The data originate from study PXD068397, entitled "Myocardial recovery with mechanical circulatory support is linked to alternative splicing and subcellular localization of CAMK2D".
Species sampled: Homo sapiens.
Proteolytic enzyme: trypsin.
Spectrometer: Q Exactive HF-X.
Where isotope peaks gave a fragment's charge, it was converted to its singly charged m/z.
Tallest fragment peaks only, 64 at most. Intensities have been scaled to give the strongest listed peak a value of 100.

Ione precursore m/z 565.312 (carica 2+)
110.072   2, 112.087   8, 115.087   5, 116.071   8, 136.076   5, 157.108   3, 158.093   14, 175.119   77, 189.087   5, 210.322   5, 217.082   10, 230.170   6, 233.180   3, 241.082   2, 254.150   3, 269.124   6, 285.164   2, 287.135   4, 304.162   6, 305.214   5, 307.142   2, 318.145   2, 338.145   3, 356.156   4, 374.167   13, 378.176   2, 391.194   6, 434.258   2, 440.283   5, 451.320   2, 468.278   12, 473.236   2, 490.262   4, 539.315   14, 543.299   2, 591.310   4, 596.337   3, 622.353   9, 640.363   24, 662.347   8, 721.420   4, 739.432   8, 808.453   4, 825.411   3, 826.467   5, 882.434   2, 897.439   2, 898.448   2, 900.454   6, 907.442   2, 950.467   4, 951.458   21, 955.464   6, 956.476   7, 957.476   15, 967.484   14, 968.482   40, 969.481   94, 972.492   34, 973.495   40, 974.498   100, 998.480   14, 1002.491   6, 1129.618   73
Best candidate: (tmtpro)-YATVSER (confidence 99%)
Modifications: a TMTpro tag on the N-terminus
Elemental formula: C43[13C]7H81N11[15N]2O16
Calculated mass: 1128.6100 Da
Explained intensity: 39%
Bond coverage: 6 of 6
Source protein: WASH complex subunit 5 (WASHC5, Q12768)
Measured neutral mass: 1128.609 Da
Peak labels:
* 112.087 = imm. R-NH3
* 136.076 = imm. Y
* 157.108 = y_1-H2O+
* 158.093 = y_1-NH3+
* 175.119 = y_1+
* 287.135 = y_2-NH3+
* 304.162 = y_2+
* 305.214 = whole tag
* 374.167 = y_3-NH3+
* 391.194 = y_3+
* 440.283 = a_1+
* 468.278 = b_1+
* 473.236 = y_4-NH3+
* 490.262 = y_4+
* 539.315 = b_2+
* 591.310 = y_5+
* 622.353 = b_3-H2O+
* 640.363 = b_3+
* 662.347 = y_6+
* 721.420 = b_4-H2O+
* 739.432 = b_4+
* 808.453 = b_5-H2O+
* 826.467 = b_5+
* 1129.618 = precursor+